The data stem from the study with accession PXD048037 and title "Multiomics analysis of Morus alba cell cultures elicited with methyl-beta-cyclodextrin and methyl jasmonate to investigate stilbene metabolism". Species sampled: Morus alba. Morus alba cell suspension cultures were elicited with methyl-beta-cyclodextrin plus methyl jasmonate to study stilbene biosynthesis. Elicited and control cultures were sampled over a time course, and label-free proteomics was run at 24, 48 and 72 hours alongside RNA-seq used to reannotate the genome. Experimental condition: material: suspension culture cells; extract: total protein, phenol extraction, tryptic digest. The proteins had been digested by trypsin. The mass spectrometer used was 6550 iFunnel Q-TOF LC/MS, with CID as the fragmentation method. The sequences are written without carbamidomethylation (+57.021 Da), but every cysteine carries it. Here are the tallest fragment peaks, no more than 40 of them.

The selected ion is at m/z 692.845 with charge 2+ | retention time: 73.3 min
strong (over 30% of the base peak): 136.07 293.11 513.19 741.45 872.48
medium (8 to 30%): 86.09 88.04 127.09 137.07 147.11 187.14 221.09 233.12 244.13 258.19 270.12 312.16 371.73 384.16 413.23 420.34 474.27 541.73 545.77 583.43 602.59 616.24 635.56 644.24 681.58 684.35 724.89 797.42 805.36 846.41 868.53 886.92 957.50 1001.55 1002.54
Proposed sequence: YGYEMPVDVLAK
Match confidence: probable, 90%
Molecular formula: C64H97N13O19S; Share of listed intensity explained: 47%; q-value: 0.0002; Measured neutral mass: 1383.675 Da; Stretches of unproven order: Y1-G2, P6-A11
Matched peaks:
- 147.11: y(1)
- 741.45: y(7)
- 872.48: y(8)
- 1001.55: y(9)
- 221.09: b(2)
- 384.16: b(3)
- 513.19: b(4)
- 644.24: b(5)
- 616.24: a(5)
- 293.11: internal YE
- 86.09: L/I immonium
- 136.07: Y immonium